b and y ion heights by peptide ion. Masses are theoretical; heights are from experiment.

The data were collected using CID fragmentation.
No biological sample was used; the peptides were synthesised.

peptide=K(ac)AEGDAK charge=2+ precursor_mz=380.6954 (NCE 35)
147.113 5 y1
214.611 2 b4²⁺
218.150 90 y2
242.150 23 b2
295.643 3 y6²⁺
307.643 1 b6²⁺
333.177 1 y3
371.193 59 b3
390.198 9 y4
428.214 1 b4
519.241 35 y5
543.241 100 b5
590.278 8 y6
614.278 2 b6

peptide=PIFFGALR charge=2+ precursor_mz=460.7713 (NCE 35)
175.119 2 y1
211.144 28 b2
358.213 13 b3
359.240 4 y3
416.262 18 y4
505.281 5 b4
563.330 26 y5
710.398 100 y6
823.482 5 y7

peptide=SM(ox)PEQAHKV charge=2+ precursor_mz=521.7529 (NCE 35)
227.642 1 y4²⁺
235.075 30 b2
246.181 4 y2
383.240 3 y3
404.719 23 y7²⁺
454.277 7 y4
461.170 3 b4
463.213 14 b8²⁺
478.237 5 y8²⁺
582.336 6 y5
589.229 2 b5
660.266 2 b6
711.378 2 y6
797.325 8 b7
808.431 100 y7